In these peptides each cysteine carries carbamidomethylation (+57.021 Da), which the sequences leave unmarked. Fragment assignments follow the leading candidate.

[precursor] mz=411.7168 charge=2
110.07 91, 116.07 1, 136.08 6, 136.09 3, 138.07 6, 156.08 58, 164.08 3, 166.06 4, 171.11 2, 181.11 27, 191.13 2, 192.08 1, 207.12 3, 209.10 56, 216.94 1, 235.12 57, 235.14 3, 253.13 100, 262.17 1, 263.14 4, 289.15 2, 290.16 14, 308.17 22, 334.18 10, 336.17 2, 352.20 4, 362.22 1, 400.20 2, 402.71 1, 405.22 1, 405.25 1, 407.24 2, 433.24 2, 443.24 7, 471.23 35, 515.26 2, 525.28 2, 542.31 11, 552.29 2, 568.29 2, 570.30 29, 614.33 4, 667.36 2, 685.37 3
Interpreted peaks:
y1 +H	156.08
y2 +P	253.13
y3 +V	352.20
y4 +Y	515.26
y5 +V	614.33
y6 +A	685.37
b2 +HA	209.10
b3 +V	308.17
b4 +Y	471.23
b5 +V	570.30
b6 +P	667.36
y1-H2O	138.07
y2-H2O	235.12
b3-H2O	290.16
b5-H2O	552.29
a2	181.11
a4	443.24
a5	542.31
precursor-H2O++	402.71
internal AV	171.11
internal VY-CO	235.14
internal VY	263.14
internal AVY	334.18
internal AVYV	433.24
Imm-H	110.07
Imm-Y	136.08
Best match: HAVYVPH
Estimated confidence: 99%
Modified residues: none
Chemical formula: C39H55N11O9
Explained intensity: 94%
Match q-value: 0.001
Protein match: 40s ribosomal protein s5-1 (A0A0F7SQ88)
Taxon: Phaffia rhodozyma
Precursor neutral mass: 821.419 Da
Termini: one end was not made by the enzyme
Stretches of unproven order: none

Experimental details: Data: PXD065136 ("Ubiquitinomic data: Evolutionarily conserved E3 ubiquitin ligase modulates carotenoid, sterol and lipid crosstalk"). Species of origin: Phaffia rhodozyma. Recorded for this sample: strain: CBS 6938; material: cells; time: 12 h culture; extract: K-ε-GG ubiquitin remnant peptide enrichment. Protease for the digest: trypsin. Fragmentation: HCD; instrument: Q Exactive HF-X.